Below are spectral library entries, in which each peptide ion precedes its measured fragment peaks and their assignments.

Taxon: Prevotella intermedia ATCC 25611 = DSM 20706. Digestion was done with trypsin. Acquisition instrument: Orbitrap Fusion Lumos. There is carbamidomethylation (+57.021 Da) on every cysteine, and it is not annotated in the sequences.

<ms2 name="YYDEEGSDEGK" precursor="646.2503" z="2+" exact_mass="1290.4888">
<moz>91.5970 129.1017 136.0751 145.0688 175.1178 178.2455 188.1944 191.3109 204.1335 211.1442 213.2866 245.0756 279.0978 299.1385 315.1662 327.1330 333.1762 338.6073 374.1171 375.8272 442.1589 448.2029 535.2355 558.2667 592.2564 703.2877 721.2991 832.3290 850.3408 947.3546 965.3677 1064.2827 1110.4196 1128.4308 1180.1406</moz>
<relInt>1.4 8.2 100.0 2.3 2.4 5.5 2.4 2.6 9.0 2.7 2.3 4.2 3.9 75.9 6.5 11.6 10.6 2.7 4.0 2.8 9.4 6.5 5.0 3.3 20.8 6.1 20.1 9.4 16.1 6.1 91.9 3.5 3.9 20.3 3.4</relInt>
<ann>"" "y1-18" "imm Y" "" "" "" "" "" "y2" "" "" "int(DE)" "int(YD)" "a2" "y3-18" "b2" "y3" "" "int(DEE)" "" "b3" "y4" "y5" "" "y6" "y7-18" "y7" "y8-18" "y8" "y9-18" "y9" "" "y10-18" "y10" ""</ann>
</ms2>
Confidence in the match: 99%

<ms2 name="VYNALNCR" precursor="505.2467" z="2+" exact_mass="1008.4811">
<moz>84.0805 86.0961 87.0549 110.0710 112.0866 120.0806 129.1019 130.0859 136.0754 147.1125 153.0656 157.1336 158.0921 173.1281 175.1186 185.1286 186.0872 187.1437 228.1339 229.1179 233.0922 235.1438 261.0874 263.1388 269.9847 275.0793 278.1133 299.1708 318.1230 332.1232 335.1485 349.1505 377.1460 377.1543 377.1815 413.2157 417.2126 432.1659 448.2183 449.1921 454.3130 455.7111 495.2721 495.7772 496.2101 496.7352 528.2809 545.2478 562.2756 616.2899 633.3127 641.3601 643.2995 719.3238 730.3298 747.3551 758.3236 808.3688 893.3911 910.4171 921.3828 986.8455</moz>
<relInt>3.3 6.1 2.8 2.0 1.3 2.2 8.3 2.3 57.6 4.3 1.7 1.2 3.8 3.7 4.7 1.3 2.6 1.3 1.7 1.5 1.8 55.5 1.5 16.4 1.0 1.1 8.9 2.4 2.9 1.7 3.0 3.8 1.0 1.2 8.2 1.0 2.7 5.9 2.7 19.7 1.1 1.3 1.1 1.7 2.1 1.4 1.2 1.8 27.8 1.8 33.0 1.3 1.6 1.2 11.2 100.0 2.4 3.2 6.5 20.3 2.9 1.1</relInt>
<ann>"" "imm L/I" "imm N" "" "imm R-17" "" "" "" "imm Y" "" "" "int(AL-28)" "y1-17" "" "y1" "int(AL)" "int(NA)" "" "int(LN)" "" "" "a2" "" "b2" "" "int(NC)" "int(YN)" "int(NAL)" "y2-17" "" "y2" "int(YNA)" "" "" "b3" "int(NALN)" "" "y3-17" "b4" "y3" "" "y7(2+)" "" "" "" "parent-17(2+)" "" "y4-17" "y4" "y5-17" "y5" "" "" "" "y6-17" "y6" "" "" "y7-17" "y7" "" ""</ann>
</ms2>
Confidence in the match: 99%

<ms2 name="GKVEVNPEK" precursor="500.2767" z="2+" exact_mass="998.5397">
<moz>84.0804 86.0960 110.0709 119.7253 120.0804 124.2018 129.1019 130.0859 136.0754 147.1125 169.0968 175.1187 186.1233 188.3361 199.1808 204.1339 223.1552 228.3033 242.6013 244.1653 251.1496 267.1815 269.5094 283.1430 285.1928 355.1984 373.2081 441.8331 470.2222 471.7662 487.2529 491.2733 517.0720 529.1911 532.2856 578.9943 586.3185 653.9779 658.3441 688.3630 697.3552 704.3339 715.3628 728.3831 756.3874 761.3575 786.4313 814.4304 886.4574 944.1858</moz>
<relInt>15.4 12.0 32.5 4.4 11.1 4.6 100.0 7.9 11.0 14.6 7.6 5.1 43.0 4.0 4.9 5.6 9.5 4.2 4.2 5.2 6.0 11.3 4.8 9.0 8.5 5.4 35.2 4.8 7.3 6.3 9.5 5.7 5.4 5.2 7.4 4.6 16.7 4.7 5.8 16.7 4.6 5.8 28.4 6.6 16.3 6.5 6.7 54.2 5.3 4.9</relInt>
<ann>"imm K-17" "" "" "" "" "" "y1-18" "y1-17" "" "y1" "b2-17" "" "b2" "" "" "" "" "" "" "" "" "b3-18" "" "" "b3" "y3-18" "y3" "" "y4-17" "y8(2+)" "y4" "parent-18(2+)" "" "" "" "" "y5" "" "" "" "y6-18" "" "y6" "" "" "" "" "y7" "" ""</ann>
</ms2>
Confidence in the match: 99%

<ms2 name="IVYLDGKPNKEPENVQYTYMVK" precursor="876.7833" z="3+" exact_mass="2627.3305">
<moz>106.6334 107.7478 108.6259 129.1019 136.0754 146.6323 147.1124 149.3969 178.2449 185.1645 195.9528 213.1595 235.1434 246.1810 249.1595 277.1540 283.1400 301.1505 306.0182 331.2012 340.1992 341.1441 376.2230 428.4428 451.2287 469.2407 540.2844 548.3008 577.2961 640.3391 641.3341 686.3323 751.3741 769.3880 804.3966 805.3901 806.0673 806.3926 807.0693 920.4515 932.4507 939.4593 1004.4816 1012.4888 1013.0067 1013.5109 1020.9803 1027.5127 1032.5297 1045.5328 1062.0109 1070.5221 1118.0510 1127.0697 1127.5607 1145.5688 1200.0918 1200.5704 1201.1130 1208.5913 1259.1293 1274.6084 1371.6576 1500.6890 1501.7032 1839.8888</moz>
<relInt>3.8 4.5 3.8 31.0 62.6 4.9 12.4 4.8 28.5 100.0 5.1 85.1 6.7 13.9 40.9 10.5 10.1 11.7 6.5 11.2 8.5 8.9 51.1 6.2 6.8 14.7 13.1 6.2 7.8 9.2 12.3 11.2 10.4 9.0 24.1 10.5 9.1 15.2 14.2 41.0 19.8 10.4 8.9 11.8 21.5 30.1 8.7 9.8 9.3 10.5 21.9 55.4 9.0 16.4 37.5 13.8 10.4 8.9 7.3 43.1 9.1 11.6 63.4 10.6 16.3 20.6</relInt>
<ann>"" "" "" "y1-18" "imm Y" "" "y1" "" "" "a2" "" "b2" "" "y2" "int(YL-28)" "int(YL)" "" "int(DGK)" "" "" "int(KPN)" "int(PEN)" "b3" "" "" "int(PNKE)" "y4" "" "" "" "y5" "y11(2+)" "" "" "y6" "" "y20(3+)" "y13-17(2+)" "" "y15(2+)" "y7" "" "" "" "y17(2+)" "y8-18" "" "" "" "" "y18-17(2+)" "y18(2+)" "b19-17(2+)" "y19(2+)" "y9-18" "y9" "y20-17(2+)" "" "" "y20(2+)" "" "y10" "y11" "y12" "y12 isotope" "y15"</ann>
</ms2>
Confidence in the match: 99%